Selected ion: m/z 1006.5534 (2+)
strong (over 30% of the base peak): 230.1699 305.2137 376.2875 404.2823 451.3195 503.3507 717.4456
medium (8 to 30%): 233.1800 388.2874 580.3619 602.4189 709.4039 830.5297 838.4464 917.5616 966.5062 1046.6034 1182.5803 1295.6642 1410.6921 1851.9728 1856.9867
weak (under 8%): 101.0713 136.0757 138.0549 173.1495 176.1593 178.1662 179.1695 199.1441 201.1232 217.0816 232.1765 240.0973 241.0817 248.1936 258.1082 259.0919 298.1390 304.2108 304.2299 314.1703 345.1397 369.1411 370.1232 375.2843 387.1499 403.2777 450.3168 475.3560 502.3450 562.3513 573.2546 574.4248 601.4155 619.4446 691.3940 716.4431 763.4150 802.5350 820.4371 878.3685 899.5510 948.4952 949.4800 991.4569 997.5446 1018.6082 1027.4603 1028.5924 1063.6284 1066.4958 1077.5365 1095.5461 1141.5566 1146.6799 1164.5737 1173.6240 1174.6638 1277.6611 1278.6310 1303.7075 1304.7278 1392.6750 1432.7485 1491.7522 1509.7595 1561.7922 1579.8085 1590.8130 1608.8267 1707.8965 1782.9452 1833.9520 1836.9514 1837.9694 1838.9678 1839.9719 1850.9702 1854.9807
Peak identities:
m/z 101.0713: Imm-Q
m/z 199.1441: internal VV
m/z 201.1232: internal LS
m/z 217.0816: internal SE
m/z 240.0973: internal EQ-H2O
m/z 241.0817: internal EE-H2O
m/z 258.1082: internal EQ
m/z 259.0919: internal EE
m/z 305.2137: cleaved tag
m/z 314.1703: internal VVD
m/z 345.1397: internal SEQ
m/z 369.1411: internal EQE-H2O
m/z 376.2875: a1+
m/z 387.1499: internal EQE
m/z 404.2823: b1+
m/z 451.3195: y1+
m/z 475.3560: a2+
m/z 503.3507: b2+
m/z 562.3513: y2-H2O+
m/z 574.4248: a3+
m/z 580.3619: y2+
m/z 602.4189: b3+
m/z 691.3940: y3-H2O+
m/z 709.4039: y3+
m/z 717.4456: b4+
m/z 802.5350: a5+
m/z 820.4371: y4-H2O+
m/z 830.5297: b5+
m/z 838.4464: y4+
m/z 899.5510: b6-H2O+
m/z 917.5616: b6+
m/z 948.4952: y5-H2O+
m/z 949.4800: y5-NH3+
m/z 966.5062: y5+
m/z 997.5446: p-H2O++
m/z 1018.6082: a7+
m/z 1028.5924: b7-H2O+
m/z 1046.6034: b7+
m/z 1077.5365: y6-H2O+
m/z 1095.5461: y6+
m/z 1164.5737: y7-H2O+
m/z 1174.6638: b8+
m/z 1182.5803: y7+
m/z 1277.6611: y8-H2O+
m/z 1278.6310: y8-NH3+
m/z 1295.6642: y8+
m/z 1303.7075: b9+
m/z 1392.6750: y9-H2O+
m/z 1410.6921: y9+
m/z 1432.7485: b10+
m/z 1491.7522: y10-H2O+
m/z 1509.7595: y10+
m/z 1561.7922: b11+
m/z 1590.8130: y11-H2O+
m/z 1608.8267: y11+
Suggested sequence: [TMTpro]-VVVDLSEQEEEK[TMTpro] [0.99]
Formula: C75[13C]14H148N16[15N]4O31; Calculated monoisotopic mass: 2011.0970 Da; Precursor error: -2.4 ppm; Share of listed intensity explained: 79%; Bonds covered: 11 of 11; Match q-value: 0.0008; From protein: tRNA (guanine(26)-N(2))-dimethyltransferase (TRMT1, Q9NXH9); Stretches of unproven order: none

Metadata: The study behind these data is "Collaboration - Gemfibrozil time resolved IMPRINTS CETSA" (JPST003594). Material from Homo sapiens was analysed. Sample details: strain: PC3; fraction: 5. Digestion protease: trypsin. Acquired on Q Exactive with HCD.